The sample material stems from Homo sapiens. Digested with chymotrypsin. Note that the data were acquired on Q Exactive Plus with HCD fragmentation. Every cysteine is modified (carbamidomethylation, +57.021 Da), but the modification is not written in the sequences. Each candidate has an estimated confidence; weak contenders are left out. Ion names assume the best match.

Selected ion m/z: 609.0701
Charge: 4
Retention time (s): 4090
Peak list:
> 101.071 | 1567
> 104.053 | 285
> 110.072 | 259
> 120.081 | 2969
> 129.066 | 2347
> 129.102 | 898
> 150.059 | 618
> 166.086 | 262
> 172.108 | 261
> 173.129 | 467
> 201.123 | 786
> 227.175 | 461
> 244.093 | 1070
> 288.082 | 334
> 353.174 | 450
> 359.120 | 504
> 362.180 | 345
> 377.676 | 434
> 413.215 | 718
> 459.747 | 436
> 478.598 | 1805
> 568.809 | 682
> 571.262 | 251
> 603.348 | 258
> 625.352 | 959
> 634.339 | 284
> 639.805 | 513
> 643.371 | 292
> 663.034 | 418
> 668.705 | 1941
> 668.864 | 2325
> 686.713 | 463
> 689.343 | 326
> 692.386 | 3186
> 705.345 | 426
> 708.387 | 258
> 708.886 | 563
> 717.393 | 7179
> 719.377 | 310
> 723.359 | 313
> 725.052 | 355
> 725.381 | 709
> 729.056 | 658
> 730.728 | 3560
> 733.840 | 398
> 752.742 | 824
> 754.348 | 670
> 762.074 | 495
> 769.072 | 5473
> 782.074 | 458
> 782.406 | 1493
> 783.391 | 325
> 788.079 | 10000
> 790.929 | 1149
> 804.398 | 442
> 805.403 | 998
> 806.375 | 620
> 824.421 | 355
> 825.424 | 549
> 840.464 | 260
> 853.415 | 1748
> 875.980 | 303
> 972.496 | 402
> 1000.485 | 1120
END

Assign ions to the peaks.
101.071: a(2)
104.053: immonium M
110.072: immonium H
120.081: immonium F
129.066: b(2)
150.059: y(1)
173.129: int SI-CO
201.123: int SI
244.093: b(3)
288.082: int GDD
359.120: b(4)
377.676: b(8)++
478.598: y(13)+++
568.809: y(10)++
571.262: y(5)
625.352: y(11)++
668.705: y(18)+++
668.864: y(12)++
692.386: y(19)+++
708.387: y(13)-H2O++
708.886: y(13)-NH3++
717.393: y(13)++
729.056: b(21)+++
730.728: y(20)+++
754.348: b(8)
762.074: b(22)+++
769.072: y(21)+++
788.079: y(22)+++
790.929: y(14)++
824.421: y(7)
825.424: a(9)
840.464: y(15)++
853.415: b(9)
875.980: y(16)++
972.496: a(10)
1000.485: b(10)

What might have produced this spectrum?
AGDDAPRAVFPSIVGRPRHQGVM
Confidence: near certain, 99%

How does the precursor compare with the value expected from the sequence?
+0.7 ppm, based on a calculated m/z of 609.0697.